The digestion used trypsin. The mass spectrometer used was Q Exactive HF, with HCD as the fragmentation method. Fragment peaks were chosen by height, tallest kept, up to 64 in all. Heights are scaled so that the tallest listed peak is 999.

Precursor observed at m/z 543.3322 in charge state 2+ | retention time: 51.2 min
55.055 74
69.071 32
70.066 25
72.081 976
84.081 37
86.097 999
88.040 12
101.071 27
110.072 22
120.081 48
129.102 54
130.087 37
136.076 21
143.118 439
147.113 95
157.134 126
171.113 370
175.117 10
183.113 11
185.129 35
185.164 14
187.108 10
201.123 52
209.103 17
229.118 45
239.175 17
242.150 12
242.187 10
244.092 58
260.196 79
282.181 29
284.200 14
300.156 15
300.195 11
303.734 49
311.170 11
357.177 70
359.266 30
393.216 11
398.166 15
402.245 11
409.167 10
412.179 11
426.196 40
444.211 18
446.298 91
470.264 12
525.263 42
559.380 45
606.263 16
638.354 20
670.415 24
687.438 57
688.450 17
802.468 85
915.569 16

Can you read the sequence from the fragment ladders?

The precursor m/z of 543.3322 at charge 2+ translates to a neutral mass of 1084.650 Da.

y-ion ladder, read starting at the C-terminus, from H2O plus a proton (19.018):
y1 147.113: +128.095 = K
y2 260.196: +113.083 = L/I
y3 359.266: +99.070 = V
y4 446.298: +87.032 = S
y5 559.380: +113.082 = L/I
y6 687.438: +128.058 = Q
y7 802.468: +115.030 = D
y8 915.569: +113.101 = L/I
From the last y ion up to MH+: 170.09 = a mass that would fit A + V, or G + L/I

With a proton (1.007) as the starting point, the b ladder from the N-terminus reads:
b2 171.113: +170.106 = a mass that would fit A + V, or G + L/I
b3 284.200: +113.087 = L/I

Together the steps give [170.106 Da]LDQLSVLK, with each open stretch written as its mass. Mass does not tell L from I, so L stands for either.

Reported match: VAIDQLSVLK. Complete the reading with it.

- VA: calculated 170.106, observed 170.106
Calculated mass 1084.649 Da; observed 1084.650 Da.

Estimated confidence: firm
Fragment assignments:
- 72.081: V immonium
- 84.081: K-NH3 immonium
- 86.097: L/I immonium
- 88.040: D immonium
- 101.071: Q immonium
- 129.102: y1-H2O
- 130.087: y1-NH3
- 143.118: a2
- 147.113: y1
- 157.134: internal-AI-CO
- 171.113: b2
- 183.113: internal-LS-H2O
- 185.129: internal-AI
- 187.108: internal-SV
- 201.123: internal-LS
- 229.118: internal-ID
- 242.150: internal-QL
- 242.187: y2-H2O
- 244.092: internal-DQ
- 260.196: y2
- 282.181: internal-LSV-H2O
- 284.200: b3
- 300.156: internal-AID
- 300.195: internal-LSV
- 357.177: internal-IDQ
- 359.266: y3
- 393.216: y7-NH3^2+
- 444.211: internal-DQLS
- 446.298: y4
- 470.264: internal-IDQL
- 559.380: y5
- 670.415: y6-NH3
- 687.438: y6
- 802.468: y7
- 915.569: y8